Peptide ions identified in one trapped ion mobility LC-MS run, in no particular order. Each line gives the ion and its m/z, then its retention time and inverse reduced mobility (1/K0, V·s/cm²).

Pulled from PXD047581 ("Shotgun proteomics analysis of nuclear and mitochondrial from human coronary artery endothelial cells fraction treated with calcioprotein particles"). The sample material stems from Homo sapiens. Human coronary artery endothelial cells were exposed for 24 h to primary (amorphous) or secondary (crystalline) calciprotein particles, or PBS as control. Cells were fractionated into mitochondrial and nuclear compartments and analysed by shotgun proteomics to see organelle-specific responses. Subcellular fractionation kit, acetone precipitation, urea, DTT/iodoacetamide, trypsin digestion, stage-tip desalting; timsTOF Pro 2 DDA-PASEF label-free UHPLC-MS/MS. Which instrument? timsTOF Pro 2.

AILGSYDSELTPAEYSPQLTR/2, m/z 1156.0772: 39.6 min, 1/K0 1.223
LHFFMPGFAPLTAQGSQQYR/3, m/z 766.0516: 44.0 min, 1/K0 0.947
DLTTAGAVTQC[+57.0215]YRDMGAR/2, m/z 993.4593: 24.5 min, 1/K0 1.257
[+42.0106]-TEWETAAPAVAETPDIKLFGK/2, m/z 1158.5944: 47.0 min, 1/K0 1.282
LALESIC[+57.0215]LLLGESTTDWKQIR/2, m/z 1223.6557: 50.5 min, 1/K0 1.354
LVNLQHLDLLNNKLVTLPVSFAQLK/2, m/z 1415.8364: 50.4 min, 1/K0 1.416
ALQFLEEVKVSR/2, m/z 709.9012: 30.9 min, 1/K0 1.002
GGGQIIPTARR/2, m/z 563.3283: 10.0 min, 1/K0 0.884
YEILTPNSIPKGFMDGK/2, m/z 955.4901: 37.3 min, 1/K0 1.166
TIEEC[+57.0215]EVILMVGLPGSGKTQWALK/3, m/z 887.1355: 47.0 min, 1/K0 0.998
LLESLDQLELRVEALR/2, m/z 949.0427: 46.1 min, 1/K0 1.205
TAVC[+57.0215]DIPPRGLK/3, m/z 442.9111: 15.9 min, 1/K0 0.724
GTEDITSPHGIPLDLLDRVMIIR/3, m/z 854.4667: 49.7 min, 1/K0 0.970
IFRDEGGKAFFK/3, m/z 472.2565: 16.1 min, 1/K0 0.831
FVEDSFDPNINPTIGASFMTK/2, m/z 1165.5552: 45.2 min, 1/K0 1.232
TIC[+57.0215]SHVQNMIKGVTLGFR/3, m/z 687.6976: 35.7 min, 1/K0 0.964
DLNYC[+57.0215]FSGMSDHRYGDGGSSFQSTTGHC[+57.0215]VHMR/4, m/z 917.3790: 24.2 min, 1/K0 1.053
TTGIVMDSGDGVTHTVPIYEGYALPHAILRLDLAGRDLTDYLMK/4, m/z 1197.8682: 51.0 min, 1/K0 1.363
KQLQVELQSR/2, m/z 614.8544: 11.4 min, 1/K0 0.919
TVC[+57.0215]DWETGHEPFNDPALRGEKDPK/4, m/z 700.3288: 22.7 min, 1/K0 0.947
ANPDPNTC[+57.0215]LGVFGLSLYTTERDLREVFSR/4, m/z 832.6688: 51.7 min, 1/K0 1.000
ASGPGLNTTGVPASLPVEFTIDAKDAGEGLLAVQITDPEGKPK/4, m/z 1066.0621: 50.3 min, 1/K0 1.270
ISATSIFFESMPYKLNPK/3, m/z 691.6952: 43.9 min, 1/K0 0.870
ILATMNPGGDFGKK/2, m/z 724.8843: 19.6 min, 1/K0 1.030
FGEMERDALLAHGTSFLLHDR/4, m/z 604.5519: 36.5 min, 1/K0 0.863
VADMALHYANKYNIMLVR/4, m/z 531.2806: 33.5 min, 1/K0 0.875
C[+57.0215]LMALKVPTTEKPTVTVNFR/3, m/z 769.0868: 33.9 min, 1/K0 0.977
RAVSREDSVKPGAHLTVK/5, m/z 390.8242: 8.2 min, 1/K0 0.769
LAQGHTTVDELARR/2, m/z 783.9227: 10.6 min, 1/K0 1.079
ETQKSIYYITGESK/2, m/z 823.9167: 16.4 min, 1/K0 1.072
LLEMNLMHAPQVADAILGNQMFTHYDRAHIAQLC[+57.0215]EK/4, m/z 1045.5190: 46.8 min, 1/K0 1.207
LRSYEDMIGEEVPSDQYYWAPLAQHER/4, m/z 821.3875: 40.9 min, 1/K0 0.983
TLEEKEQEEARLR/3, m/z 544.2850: 9.8 min, 1/K0 0.852